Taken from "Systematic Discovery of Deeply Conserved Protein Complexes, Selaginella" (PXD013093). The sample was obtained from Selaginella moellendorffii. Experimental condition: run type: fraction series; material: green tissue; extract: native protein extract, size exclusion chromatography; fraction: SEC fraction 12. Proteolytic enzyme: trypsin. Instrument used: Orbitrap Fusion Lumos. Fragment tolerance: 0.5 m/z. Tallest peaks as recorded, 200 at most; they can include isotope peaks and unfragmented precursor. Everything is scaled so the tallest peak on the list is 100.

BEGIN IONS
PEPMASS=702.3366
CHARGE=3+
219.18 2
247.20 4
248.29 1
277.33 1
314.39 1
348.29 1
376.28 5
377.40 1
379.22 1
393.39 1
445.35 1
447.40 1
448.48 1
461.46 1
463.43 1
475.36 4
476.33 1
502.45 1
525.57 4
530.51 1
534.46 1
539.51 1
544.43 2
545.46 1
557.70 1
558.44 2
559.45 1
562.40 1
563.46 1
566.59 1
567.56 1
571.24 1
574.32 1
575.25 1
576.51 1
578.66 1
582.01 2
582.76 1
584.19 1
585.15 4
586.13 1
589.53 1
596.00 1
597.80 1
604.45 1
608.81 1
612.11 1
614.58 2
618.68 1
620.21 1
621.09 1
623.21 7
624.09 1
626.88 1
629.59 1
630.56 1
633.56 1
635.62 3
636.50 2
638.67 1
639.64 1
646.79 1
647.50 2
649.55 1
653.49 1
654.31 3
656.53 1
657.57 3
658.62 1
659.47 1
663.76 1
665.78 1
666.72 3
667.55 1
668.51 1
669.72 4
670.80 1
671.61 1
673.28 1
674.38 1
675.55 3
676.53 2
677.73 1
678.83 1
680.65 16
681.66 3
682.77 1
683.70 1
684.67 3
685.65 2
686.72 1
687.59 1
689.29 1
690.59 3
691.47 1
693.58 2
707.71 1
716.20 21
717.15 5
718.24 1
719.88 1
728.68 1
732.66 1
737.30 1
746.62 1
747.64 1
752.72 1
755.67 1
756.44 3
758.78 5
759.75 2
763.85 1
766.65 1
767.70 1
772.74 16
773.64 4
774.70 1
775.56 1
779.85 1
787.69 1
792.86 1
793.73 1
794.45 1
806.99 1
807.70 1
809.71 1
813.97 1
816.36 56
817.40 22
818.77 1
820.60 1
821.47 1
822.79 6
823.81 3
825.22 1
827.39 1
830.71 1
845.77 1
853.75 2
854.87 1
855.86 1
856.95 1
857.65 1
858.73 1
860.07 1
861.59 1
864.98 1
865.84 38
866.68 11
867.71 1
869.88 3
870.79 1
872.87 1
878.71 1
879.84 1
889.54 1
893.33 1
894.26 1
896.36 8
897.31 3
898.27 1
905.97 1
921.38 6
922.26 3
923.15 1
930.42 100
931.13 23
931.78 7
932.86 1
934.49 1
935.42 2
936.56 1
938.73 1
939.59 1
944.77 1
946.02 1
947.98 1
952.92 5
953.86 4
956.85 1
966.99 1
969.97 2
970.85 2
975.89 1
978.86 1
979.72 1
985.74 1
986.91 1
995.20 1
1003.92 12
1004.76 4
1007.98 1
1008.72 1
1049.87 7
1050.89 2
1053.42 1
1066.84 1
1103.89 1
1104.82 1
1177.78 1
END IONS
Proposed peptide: VFEVSLADLQNDEDHAFR (0.99)
Modifications: none
Theoretical neutral mass: 2103.9861 Da
Bonds covered: 7 of 17
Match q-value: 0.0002
Protein: Small ribosomal subunit protein eS1 (SELMODRAFT_160008, D8SVC4)
Location: 65-82
Organism: Selaginella moellendorffii
Neutral mass: 2103.988 Da
Fragment annotation: 219.18 is a2 | 247.20 is b2 | 475.36 is b4 | 476.33 is b4 13C | 675.55 is b6 | 676.53 is b6 13C | 680.65 is y11²⁺ | 716.20 is y12²⁺ | 756.44 is y6-H2O | 772.74 is y13²⁺ | 816.36 is y14²⁺ | 865.84 is y15²⁺ | 930.42 is y16²⁺ | 1003.92 is y17²⁺